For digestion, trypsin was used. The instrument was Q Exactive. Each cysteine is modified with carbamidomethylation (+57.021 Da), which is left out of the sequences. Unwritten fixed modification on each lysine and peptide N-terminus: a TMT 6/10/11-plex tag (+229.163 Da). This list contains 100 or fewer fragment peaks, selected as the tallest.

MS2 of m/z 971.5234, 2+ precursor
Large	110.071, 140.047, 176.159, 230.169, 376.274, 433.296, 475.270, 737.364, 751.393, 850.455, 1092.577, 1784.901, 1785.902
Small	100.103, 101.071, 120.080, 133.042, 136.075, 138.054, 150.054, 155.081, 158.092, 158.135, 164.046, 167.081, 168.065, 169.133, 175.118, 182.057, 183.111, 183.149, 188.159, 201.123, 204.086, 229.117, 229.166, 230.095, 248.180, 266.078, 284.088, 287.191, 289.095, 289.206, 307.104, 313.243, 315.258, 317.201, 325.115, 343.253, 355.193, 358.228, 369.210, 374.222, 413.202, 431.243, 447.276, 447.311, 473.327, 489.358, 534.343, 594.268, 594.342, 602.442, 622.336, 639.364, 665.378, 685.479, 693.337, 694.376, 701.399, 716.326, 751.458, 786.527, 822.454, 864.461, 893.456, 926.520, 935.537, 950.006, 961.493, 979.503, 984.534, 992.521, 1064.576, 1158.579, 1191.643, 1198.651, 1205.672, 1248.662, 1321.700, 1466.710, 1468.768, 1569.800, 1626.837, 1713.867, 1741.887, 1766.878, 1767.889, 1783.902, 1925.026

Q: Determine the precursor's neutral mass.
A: Applying (m/z − 1.00728) × 2 yields 1941.032 Da.

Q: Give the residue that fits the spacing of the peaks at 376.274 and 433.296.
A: Here the gap is 57.022, a match for glycine (G) with its residue mass of 57.021.

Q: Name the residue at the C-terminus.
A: Lysine (K)

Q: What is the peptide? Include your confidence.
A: SGTFDLLEVGCTGK (secure, 99%)

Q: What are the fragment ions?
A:
  120.08 imm(F)
  133.04 imm(C(cam))
  230.17 tag ion
  289.21 a1
  317.20 b1
  374.22 b2
  376.27 y1
  433.30 y2
  447.28 a3
  475.27 b3
  534.34 y3
  594.34 a4
  622.34 b4
  694.38 y4
  737.36 b5
  751.39 y5
  822.45 a6
  850.46 b6
  961.49 y7-18
  979.50 y7
  1064.58 a8
  1092.58 b8
  1191.64 b9
  1205.67 y9
  1248.66 b10